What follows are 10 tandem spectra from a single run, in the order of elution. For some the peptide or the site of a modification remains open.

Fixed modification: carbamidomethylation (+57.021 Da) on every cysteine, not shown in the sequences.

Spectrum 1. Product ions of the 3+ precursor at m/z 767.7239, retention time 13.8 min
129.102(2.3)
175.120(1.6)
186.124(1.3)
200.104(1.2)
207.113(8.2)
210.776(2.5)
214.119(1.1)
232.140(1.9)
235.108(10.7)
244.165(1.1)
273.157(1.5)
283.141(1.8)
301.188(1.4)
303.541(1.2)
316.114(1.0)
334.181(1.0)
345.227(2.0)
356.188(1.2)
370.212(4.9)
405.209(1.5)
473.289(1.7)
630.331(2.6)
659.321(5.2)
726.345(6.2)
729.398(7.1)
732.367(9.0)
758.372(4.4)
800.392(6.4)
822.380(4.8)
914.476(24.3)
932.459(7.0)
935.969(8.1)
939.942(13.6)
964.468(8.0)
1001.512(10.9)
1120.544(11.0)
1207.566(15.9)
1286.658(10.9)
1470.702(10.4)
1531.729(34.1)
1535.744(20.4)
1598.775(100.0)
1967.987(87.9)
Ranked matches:
* SFVPSGKPASGPSTSGQQQQIGR | almost certain, 99%
Matched intensity: 61%
Peak annotations:
- y1, 175.120
- int. GK, 186.124
- a2, 207.113
- y2, 232.140
- b2, 235.108
- int. SGK, 273.157
- b3, 334.181
- y3, 345.227
- y4, 473.289
- y6, 729.398
- y8, 914.476
- y19²⁺, 935.969
- y9, 1001.512
- y12, 1286.658
- y16, 1598.775
- y20, 1967.987

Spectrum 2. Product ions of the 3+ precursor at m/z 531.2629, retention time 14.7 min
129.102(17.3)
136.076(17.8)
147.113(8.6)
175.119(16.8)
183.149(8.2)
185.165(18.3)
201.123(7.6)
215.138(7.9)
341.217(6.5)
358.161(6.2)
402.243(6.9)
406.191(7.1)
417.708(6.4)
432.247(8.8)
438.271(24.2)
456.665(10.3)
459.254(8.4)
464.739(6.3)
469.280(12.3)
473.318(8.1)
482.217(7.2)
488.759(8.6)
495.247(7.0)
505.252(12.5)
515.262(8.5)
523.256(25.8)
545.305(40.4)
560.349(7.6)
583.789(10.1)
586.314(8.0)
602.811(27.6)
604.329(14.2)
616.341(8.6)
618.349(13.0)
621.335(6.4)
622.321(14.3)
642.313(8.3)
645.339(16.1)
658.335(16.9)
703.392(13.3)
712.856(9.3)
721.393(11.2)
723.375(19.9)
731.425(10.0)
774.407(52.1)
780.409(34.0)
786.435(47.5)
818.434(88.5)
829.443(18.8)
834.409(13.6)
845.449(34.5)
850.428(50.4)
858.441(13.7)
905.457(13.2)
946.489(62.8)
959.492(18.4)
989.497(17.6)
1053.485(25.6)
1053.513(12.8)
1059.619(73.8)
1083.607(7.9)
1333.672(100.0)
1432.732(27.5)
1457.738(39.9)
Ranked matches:
* M(ox)GELAQTAEDIRNK | highly likely, 90%
Matched intensity: 15%
Peak annotations:
- y1-H2O, 129.102
- y1, 147.113
- y8-H2O²⁺, 464.739
- y11-NH3²⁺, 621.335
- y6, 774.407
- y7, 845.449
- y8, 946.489

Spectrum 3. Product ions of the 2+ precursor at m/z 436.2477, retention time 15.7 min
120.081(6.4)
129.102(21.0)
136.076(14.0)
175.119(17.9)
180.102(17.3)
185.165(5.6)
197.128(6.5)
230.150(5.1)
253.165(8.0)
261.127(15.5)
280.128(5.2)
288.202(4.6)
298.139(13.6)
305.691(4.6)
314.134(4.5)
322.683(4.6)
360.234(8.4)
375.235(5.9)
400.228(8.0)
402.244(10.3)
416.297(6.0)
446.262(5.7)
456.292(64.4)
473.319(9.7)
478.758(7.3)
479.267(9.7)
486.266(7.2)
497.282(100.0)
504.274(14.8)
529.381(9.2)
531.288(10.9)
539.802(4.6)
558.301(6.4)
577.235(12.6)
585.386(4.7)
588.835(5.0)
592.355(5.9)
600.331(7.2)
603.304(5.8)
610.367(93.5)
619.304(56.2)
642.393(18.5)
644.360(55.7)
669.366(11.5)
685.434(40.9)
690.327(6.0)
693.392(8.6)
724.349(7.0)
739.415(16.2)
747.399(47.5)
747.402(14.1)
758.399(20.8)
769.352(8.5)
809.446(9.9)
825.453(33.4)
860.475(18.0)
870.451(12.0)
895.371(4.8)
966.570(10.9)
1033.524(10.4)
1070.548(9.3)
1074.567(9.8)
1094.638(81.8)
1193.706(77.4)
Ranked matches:
* INPTDLAK | more likely than not, 75%
* LM(ox)LPPGAR with an M+1 precursor | less likely, 10%
Different peptides fit this precursor.
Peak annotations (best match):
- y1-H2O, 129.102
- y6²⁺, 322.683
- y4, 446.262
- y6, 644.360
- y7, 758.399

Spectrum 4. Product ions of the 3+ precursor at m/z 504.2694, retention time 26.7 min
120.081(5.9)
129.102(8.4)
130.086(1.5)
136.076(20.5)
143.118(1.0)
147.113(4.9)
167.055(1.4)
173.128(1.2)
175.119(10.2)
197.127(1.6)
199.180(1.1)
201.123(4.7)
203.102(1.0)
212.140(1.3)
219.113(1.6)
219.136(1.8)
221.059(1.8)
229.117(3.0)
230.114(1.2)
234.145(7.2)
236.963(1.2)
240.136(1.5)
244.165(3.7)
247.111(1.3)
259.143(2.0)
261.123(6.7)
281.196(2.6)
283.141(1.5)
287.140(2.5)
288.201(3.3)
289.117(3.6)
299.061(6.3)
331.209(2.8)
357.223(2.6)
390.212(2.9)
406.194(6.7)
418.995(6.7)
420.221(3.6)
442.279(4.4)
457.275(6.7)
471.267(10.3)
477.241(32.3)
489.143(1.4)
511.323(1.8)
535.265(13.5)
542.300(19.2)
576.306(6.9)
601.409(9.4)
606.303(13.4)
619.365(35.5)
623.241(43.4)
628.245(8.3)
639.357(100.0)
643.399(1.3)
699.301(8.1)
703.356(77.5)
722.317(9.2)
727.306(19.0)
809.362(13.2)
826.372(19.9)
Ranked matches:
* KFILVTSVGCGDSK | highly likely, 90%
Matched intensity: 16%
Peak annotations:
- imm(F), 120.081
- y1-H2O, 129.102
- y1-NH3, 130.086
- y1, 147.113
- y2, 234.145
- b2-NH3, 259.143
- y4, 406.194
- b5, 601.409
- y6, 623.241
- y7, 722.317

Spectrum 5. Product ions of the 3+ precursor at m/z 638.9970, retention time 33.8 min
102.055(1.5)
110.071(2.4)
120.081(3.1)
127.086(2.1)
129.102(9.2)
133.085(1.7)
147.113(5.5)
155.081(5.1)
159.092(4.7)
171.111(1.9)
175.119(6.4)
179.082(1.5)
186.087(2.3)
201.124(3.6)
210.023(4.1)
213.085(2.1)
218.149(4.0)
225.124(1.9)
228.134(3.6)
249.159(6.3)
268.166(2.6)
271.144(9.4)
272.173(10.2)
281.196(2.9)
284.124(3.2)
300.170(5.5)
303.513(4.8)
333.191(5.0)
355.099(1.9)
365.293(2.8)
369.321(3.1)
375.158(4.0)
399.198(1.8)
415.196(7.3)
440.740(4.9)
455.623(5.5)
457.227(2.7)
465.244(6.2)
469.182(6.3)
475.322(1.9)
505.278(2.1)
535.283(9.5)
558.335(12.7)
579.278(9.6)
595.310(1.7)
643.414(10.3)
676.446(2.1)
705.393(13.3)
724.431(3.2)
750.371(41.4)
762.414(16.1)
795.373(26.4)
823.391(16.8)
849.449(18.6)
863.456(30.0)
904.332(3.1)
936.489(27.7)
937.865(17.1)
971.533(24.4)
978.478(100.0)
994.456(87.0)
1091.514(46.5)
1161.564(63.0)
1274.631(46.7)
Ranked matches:
* GVAGHSSAQLASSGFGGVLGR | highly likely, 90%
Matched intensity: 14%
Peak annotations:
- imm(H), 110.071
- imm(F), 120.081
- a2, 129.102
- y1, 175.119
- b3, 228.134
- y6, 558.335
- b9, 795.373
- y9, 849.449
- y10, 936.489
Probably co-isolated: LWDLNTGTTTR (2+), giving b2 300.170, b3 415.196, y5 535.283, y7 750.371, y8 863.456, y9 978.478

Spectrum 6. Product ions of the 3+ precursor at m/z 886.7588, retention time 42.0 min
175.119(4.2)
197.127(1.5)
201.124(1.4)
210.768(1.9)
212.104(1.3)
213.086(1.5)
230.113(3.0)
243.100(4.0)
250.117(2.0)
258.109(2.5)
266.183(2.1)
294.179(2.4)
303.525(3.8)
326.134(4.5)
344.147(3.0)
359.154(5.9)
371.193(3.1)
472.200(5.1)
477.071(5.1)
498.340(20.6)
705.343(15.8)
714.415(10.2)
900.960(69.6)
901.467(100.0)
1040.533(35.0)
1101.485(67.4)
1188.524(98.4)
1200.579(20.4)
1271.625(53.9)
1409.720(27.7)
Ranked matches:
* (ac)-AETQEEQPPVVHADGAAGDTDLPLR | highly likely, 90%
Matched intensity: 53%
Peak annotations:
- y1, 175.119
- b2, 243.100
- int. PPV, 294.179
- b3-H2O, 326.134
- b3, 344.147
- int. ETQ, 359.154
- b4, 472.200
- y4, 498.340
- y6, 714.415
- y18²⁺, 900.960
- y18²⁺ M+1, 901.467
- y12, 1200.579
- y13, 1271.625

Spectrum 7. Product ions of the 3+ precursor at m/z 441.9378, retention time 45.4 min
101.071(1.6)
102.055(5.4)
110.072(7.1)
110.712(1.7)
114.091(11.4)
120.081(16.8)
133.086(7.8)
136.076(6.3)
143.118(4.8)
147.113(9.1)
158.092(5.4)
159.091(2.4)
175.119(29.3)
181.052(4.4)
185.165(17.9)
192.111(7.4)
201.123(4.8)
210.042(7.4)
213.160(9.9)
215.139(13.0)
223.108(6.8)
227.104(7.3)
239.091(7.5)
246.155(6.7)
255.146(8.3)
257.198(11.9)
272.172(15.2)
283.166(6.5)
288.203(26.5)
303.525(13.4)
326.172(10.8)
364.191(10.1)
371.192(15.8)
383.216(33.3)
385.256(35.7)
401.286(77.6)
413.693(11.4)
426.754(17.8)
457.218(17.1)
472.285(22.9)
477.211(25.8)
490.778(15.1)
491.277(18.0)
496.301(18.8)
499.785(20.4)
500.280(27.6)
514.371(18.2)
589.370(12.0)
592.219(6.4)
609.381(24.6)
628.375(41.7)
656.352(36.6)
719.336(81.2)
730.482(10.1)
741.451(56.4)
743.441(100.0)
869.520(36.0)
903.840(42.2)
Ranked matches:
* VLLEQLKDLPR | almost certain, 99%
Matched intensity: 29%
Peak annotations:
- imm(Q), 101.071
- imm(E), 102.055
- y1-NH3, 158.092
- y1, 175.119
- a2, 185.165
- b2, 213.160
- y2-NH3, 255.146
- y2, 272.172
- int. DLP, 326.172
- int. LEQ, 371.192
- y3, 385.256
- y7-NH3²⁺, 426.754
- y8-H2O²⁺, 490.778
- y8-NH3²⁺, 491.277
- y8²⁺, 499.785
- y4, 500.280
- y5, 628.375
- y7, 869.520

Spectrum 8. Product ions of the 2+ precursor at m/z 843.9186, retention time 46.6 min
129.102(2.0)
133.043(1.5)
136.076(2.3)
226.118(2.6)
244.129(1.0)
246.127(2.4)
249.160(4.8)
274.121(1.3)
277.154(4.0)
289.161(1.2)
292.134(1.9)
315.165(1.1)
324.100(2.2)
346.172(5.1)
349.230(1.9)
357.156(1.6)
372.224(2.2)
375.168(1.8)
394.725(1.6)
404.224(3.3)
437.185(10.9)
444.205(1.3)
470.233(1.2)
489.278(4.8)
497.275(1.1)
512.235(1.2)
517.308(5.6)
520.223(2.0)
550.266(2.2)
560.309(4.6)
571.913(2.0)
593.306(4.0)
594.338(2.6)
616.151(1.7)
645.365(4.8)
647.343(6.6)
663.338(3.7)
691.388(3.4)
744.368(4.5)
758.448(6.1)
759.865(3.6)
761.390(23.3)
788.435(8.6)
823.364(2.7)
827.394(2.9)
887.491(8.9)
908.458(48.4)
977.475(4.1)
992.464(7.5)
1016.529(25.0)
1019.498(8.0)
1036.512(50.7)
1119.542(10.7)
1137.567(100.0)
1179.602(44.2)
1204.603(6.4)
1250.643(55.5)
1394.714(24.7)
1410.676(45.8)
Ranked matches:
* IYCLTQFNSASLNR | almost certain, 99%
Matched intensity: 67%
Peak annotations:
- imm(C(cam)), 133.043
- imm(Y), 136.076
- int. CL-CO, 246.127
- a2, 249.160
- int. CL, 274.121
- b2, 277.154
- y2, 289.161
- int. SLN, 315.165
- int. YC, 324.100
- int. CLT-H2O, 357.156
- int. CLT, 375.168
- b3, 437.185
- y4, 489.278
- b4, 550.266
- y5, 560.309
- y6, 647.343
- y7-NH3, 744.368
- y7, 761.390
- y8, 908.458
- y9-NH3, 1019.498
- y9, 1036.512
- y10-H2O, 1119.542
- y10, 1137.567
- y11, 1250.643
- y12, 1410.676

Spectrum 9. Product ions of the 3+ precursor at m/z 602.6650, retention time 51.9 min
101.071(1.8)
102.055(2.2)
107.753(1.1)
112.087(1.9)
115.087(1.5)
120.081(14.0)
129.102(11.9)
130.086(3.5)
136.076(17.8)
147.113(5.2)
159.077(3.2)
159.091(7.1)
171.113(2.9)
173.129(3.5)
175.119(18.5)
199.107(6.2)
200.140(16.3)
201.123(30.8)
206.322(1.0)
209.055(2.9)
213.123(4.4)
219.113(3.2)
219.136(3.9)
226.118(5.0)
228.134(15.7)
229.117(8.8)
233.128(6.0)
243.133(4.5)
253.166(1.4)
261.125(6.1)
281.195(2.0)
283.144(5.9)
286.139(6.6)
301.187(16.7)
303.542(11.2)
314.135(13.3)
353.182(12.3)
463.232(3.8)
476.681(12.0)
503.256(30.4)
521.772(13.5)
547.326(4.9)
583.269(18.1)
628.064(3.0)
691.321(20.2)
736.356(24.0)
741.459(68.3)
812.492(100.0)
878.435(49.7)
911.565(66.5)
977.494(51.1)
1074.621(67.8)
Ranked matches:
* DLVGSPYYVAPEVLRK | highly likely, 90%
Matched intensity: 50%
Peak annotations:
- imm(E), 102.055
- imm(R-NH3), 112.087
- y1-H2O, 129.102
- y1-NH3, 130.086
- imm(Y), 136.076
- y1, 147.113
- int. VA, 171.113
- y3-NH3²⁺, 200.140
- a2, 201.123
- b2, 229.117
- y6, 741.459
- y7, 812.492
- y8, 911.565
- y9, 1074.621

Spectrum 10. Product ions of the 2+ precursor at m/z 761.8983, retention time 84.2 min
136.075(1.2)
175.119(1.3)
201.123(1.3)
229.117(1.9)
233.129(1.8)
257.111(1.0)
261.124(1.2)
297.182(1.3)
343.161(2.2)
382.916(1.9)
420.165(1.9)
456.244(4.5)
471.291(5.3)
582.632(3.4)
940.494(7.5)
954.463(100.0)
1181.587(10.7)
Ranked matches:
* DLLGGIPGFYESVR | highly likely, 90%
Matched intensity: 81%
Peak annotations:
- imm(Y), 136.075
- y1, 175.119
- a2, 201.123
- b2, 229.117
- b5, 456.244
- y8, 954.463
- y11, 1181.587

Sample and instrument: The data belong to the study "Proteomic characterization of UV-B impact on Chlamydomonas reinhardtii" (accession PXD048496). Derived from Chlamydomonas reinhardtii. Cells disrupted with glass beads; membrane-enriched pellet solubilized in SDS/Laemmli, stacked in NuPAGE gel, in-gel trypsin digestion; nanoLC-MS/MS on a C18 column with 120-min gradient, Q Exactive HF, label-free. Conditions of this sample: material: cells, membrane-enriched pellet; treatment: control (UV-B blocked); time: 16 h; medium: High Salt Medium. Digest: trypsin. Data acquired on Q Exactive HF.